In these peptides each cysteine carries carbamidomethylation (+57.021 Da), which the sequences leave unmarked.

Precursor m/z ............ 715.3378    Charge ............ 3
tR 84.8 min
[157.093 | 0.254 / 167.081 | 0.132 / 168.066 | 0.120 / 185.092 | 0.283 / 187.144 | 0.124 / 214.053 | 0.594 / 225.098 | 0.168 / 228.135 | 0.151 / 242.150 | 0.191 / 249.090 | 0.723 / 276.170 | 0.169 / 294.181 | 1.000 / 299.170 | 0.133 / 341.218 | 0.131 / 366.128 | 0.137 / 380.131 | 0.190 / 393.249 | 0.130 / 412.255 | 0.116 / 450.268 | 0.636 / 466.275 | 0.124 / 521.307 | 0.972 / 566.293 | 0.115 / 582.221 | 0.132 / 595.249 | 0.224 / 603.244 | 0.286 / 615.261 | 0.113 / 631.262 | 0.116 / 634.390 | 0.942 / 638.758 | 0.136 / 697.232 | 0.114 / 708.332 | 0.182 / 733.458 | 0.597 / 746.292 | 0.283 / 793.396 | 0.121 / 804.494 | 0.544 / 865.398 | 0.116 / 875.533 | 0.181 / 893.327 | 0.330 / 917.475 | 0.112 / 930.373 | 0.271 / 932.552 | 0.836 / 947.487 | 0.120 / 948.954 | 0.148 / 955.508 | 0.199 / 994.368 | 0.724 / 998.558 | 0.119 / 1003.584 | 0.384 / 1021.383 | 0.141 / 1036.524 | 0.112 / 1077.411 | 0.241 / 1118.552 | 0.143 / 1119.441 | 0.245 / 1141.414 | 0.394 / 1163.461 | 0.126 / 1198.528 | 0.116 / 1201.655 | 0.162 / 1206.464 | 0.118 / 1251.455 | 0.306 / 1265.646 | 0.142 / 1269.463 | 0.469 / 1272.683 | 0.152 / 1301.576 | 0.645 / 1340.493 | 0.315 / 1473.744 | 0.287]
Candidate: TM[Oxidation]MYQHADM[Oxidation]AGAAVIAGVFK - 95%
Modifications: oxidation on M2 and oxidation on M9
Precursor mass error: +0.7 ppm
Intensity explained: 65%
Bond coverage: 15 of 19
Order not fixed by the main ion series: T1-M2, Y4-Q5, H6-A7, F19-K20
Explained peaks: 294.18: y2, 521.31: y5, 634.39: y6, 932.55: y10, 994.37: b8, 249.09: b2, 450.27: y4, 733.46: y7, 804.49: y8, 1269.46: b11, 1141.41: b9, 1003.58: y11, 1340.49: b12, 1251.46: b11-H2O, 1473.74: y15, 185.09: b2-CH4SO, 930.37: b8-CH4SO, 1077.41: b9-CH4SO, 242.15: internal AAV, 380.13: b3, 875.53: y9, 276.17: y2-H2O, 1201.66: y13-CH4SO, 1272.68: y14-CH4SO, 228.14: internal AGV, 1265.65: y13, 299.17: internal GAAV, 341.22: internal VIAG, 393.25: y3

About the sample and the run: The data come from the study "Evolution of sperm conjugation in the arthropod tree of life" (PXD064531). Conditions of this sample: organism: Cuerna striata; material: spermatostyles (pooled from several males); extract: SDS-PAGE gel slice, in-gel tryptic digest; fraction: gel slice 2. Protease used: trypsin. The mass spectrometer was Orbitrap Fusion Lumos.